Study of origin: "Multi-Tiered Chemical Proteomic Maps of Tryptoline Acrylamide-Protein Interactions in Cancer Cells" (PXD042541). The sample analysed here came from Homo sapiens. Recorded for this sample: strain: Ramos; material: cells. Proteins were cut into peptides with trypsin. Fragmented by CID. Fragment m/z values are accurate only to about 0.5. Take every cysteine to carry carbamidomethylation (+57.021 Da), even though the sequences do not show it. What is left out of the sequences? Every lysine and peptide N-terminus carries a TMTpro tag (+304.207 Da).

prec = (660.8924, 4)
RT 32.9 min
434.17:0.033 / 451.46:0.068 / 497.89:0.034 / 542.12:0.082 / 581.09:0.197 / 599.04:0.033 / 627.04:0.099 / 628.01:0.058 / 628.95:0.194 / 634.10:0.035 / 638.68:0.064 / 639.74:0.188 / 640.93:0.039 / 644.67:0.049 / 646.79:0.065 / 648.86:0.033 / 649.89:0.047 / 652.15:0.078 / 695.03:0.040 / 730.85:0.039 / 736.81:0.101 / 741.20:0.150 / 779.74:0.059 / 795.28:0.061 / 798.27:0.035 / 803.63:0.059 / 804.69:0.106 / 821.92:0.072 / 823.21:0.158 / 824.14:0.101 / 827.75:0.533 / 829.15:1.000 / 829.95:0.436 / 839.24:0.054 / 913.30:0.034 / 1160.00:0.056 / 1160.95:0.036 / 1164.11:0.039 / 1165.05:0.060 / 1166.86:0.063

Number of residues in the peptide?
Number of residues: 11.

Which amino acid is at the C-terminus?
K, lysine.

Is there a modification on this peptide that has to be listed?
No modifications to list.

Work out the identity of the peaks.
451.46	y1+
581.09	y4++
638.68	y5++
695.03	y6++
736.81	y10+++
497.89	b3++
627.04	b5++
741.20	b7++

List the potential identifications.
1. EKQEEIDNYKK [0.99]